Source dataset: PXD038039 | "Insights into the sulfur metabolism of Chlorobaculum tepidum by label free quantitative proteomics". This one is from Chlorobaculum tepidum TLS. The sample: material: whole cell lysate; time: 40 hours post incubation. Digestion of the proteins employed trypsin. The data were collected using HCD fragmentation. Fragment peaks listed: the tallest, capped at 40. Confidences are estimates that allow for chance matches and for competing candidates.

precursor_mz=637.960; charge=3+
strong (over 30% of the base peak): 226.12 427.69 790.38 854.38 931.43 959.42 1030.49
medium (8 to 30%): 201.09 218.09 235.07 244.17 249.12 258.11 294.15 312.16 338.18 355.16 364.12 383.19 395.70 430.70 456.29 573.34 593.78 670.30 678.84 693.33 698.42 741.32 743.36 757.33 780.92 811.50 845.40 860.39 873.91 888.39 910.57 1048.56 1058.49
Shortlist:
1. TGGFEGIGFAVPSNM[Oxidation]AYR and a sodium ion in place of a proton (+21.982 Da), position not fixed by the fragments, weak
Measured neutral mass: 1910.858 Da
Peaks accounted for:
338.18: y2
395.70: y7-64^2+
427.69: y7^2+
670.30: y5
693.33: y6-64
741.32: b8
757.33: y6
790.38: y7-64
854.38: y7
860.39: a9
888.39: b9
931.43: a10
959.42: b10
1030.49: a11
1058.49: b11